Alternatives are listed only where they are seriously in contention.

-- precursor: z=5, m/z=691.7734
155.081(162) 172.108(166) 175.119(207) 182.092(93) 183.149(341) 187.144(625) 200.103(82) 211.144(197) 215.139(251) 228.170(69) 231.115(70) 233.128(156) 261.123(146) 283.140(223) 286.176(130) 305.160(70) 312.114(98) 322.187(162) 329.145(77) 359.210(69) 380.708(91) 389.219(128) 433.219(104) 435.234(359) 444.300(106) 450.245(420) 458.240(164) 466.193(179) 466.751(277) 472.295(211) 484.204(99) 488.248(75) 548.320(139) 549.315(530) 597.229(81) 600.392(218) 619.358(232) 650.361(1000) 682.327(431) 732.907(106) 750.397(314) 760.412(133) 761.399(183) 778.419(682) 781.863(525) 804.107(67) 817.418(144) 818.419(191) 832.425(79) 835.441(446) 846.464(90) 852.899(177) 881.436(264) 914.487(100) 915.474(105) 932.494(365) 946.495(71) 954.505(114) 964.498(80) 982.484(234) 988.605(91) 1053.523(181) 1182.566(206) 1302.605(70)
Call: KVMIKPYKPMTFVQTDKPIYNPGQTVQFR
Chance of being right: 99%
Next best: nothing close
PTMs: none | Calculated mass: 3453.8305 Da | Intensity explained: 56% | Bonds covered: 16 of 28 | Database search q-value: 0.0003 | Protein match: Alpha-2-macroglobulin (LOC106580921, A0A1S3NRT6) | Residues: 117-145 | Taxon: Salmo salar | Neutral mass: 3453.831 Da | Order taken from the database: K1-V2, P6-K8, P9-F12, V13-Q14, T15-D16, K17-N21
Peak labels:
155.081(162) [internal PG] 172.108(166) [?] 175.119(207) [y(1)] 182.092(93) [?] 183.149(341) [?] 187.144(625) [?] 200.103(82) [?] 211.144(197) [b(2)-NH3] 215.139(251) [?] 228.170(69) [b(2)] 231.115(70) [internal VM] 233.128(156) [internal PY-CO] 261.123(146) [internal PY] 283.140(223) [internal PGQ] 286.176(130) [?] 305.160(70) [y(2)-NH3] 312.114(98) [?] 322.187(162) [y(2)] 329.145(77) [?] 359.210(69) [b(3)] 380.708(91) [y(6)-H2O++] 389.219(128) [internal KPY] 433.219(104) [y(3)-NH3] 435.234(359) [?] 444.300(106) [a(4)] 450.245(420) [y(3)] 458.240(164) [y(8)-NH3++] 466.193(179) [?] 466.751(277) [y(8)++] 472.295(211) [b(4)] 484.204(99) [?] 488.248(75) [internal PIYN] 548.320(139) [?] 549.315(530) [y(4)] 597.229(81) [?] 600.392(218) [b(5)] 619.358(232) [?] 650.361(1000) [y(5)] 682.327(431) [?] 732.907(106) [b(12)++] 750.397(314) [?] 760.412(133) [y(6)-H2O] 761.399(183) [y(6)-NH3] 778.419(682) [y(6)] 781.863(525) [?] 804.107(67) [?] 817.418(144) [?] 818.419(191) [y(7)-NH3] 832.425(79) [?] 835.441(446) [y(7)] 846.464(90) [b(14)++] 852.899(177) [?] 881.436(264) [?] 914.487(100) [y(8)-H2O] 915.474(105) [y(8)-NH3] 932.494(365) [y(8)] 946.495(71) [?] 954.505(114) [b(16)++] 964.498(80) [?] 982.484(234) [?] 988.605(91) [b(8)] 1053.523(181) [?] 1182.566(206) [?] 1302.605(70) [?]
Likely also present: QAEATMMALPYR/2 at m/z 691.33, with b(2) 200.103, b(3) 329.145, y(3) 435.234, y(4) 548.320, y(5) 619.358, y(6) 750.397, y(7) 881.436, y(8) 982.484, y(9) 1053.523, y(10) 1182.566

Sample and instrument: The biological source of the sample is Salmo salar. Recorded for this sample: material: blood plasma. Cleaved with trypsin. The experiment used Q Exactive as its mass spectrometer.